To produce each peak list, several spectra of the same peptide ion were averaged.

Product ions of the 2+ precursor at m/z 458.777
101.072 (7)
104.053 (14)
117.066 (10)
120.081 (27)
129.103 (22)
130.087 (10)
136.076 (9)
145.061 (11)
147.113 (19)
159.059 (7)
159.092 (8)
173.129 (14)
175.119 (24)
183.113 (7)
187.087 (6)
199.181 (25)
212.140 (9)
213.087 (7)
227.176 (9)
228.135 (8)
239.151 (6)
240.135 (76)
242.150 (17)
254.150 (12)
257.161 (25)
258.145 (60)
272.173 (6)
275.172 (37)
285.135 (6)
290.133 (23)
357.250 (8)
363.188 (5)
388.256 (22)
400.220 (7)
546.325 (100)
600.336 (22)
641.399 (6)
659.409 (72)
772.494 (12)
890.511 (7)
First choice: GSLLSAIQK
ID confidence: 99%
Mods: none; Molecular formula: C40H73N11O13; Explained intensity: 70%
Peak annotations: 546.325 (y5), 240.135 (b3-H2O), 659.409 (y6), 258.145 (b3), 275.172 (y2), 199.181 (int LL-CO), 257.161 (y2-H2O), 129.103 (y1-H2O), 388.256 (y3), 147.113 (y1), 242.150 (int IQ), 772.494 (y7), 145.061 (b2), 117.066 (a2), 130.087 (y1-NH3), 227.176 (int LL), 101.072 (imm(Q)), 400.220 (int SAIQ), 641.399 (y6-H2O)

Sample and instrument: The sample originates from Escherichia coli. Frag. method: HCD.